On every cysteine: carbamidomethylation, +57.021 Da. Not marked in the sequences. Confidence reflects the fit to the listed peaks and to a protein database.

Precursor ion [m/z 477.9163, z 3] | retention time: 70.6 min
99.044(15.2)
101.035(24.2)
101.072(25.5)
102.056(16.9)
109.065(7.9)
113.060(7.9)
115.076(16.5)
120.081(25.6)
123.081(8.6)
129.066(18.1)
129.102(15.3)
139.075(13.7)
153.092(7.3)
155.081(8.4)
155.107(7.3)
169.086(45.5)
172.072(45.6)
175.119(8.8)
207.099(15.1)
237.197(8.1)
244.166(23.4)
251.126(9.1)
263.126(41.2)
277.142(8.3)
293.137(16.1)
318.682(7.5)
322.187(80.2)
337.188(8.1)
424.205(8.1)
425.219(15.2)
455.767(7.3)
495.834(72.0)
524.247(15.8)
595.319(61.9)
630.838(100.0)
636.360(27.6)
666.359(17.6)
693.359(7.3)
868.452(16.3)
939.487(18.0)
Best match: [Carbamyl]-GAAGRPLELSDFR (0.99)
Molecular formula: C61H98N20O20 | Calculated mass: 1430.7266 Da | Precursor mass error: +0.3 ppm | Matched intensity: 50% | Protein match: Lamina-associated polypeptide 2, isoforms beta/gamma (TMPO, P42167) | Organism: Homo sapiens | Neutral mass: 1430.727 Da
Peak annotations:
175.119  y1+
322.187  y2+
524.247  y4+
595.319  y10++
630.838  y11++
101.035  b1+
172.072  b2+
277.142  b6++
666.359  b7+
101.072  AG-CO internal
129.066  AG internal
102.056  imm(E)
120.081  imm(F)

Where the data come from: The specimen is from Homo sapiens. Conditions of this sample: strain: U2OS; extract: His10-SUMO-2 conjugate purification (denaturing). Digestion was done with trypsin. The technique used to fragment the peptides was HCD.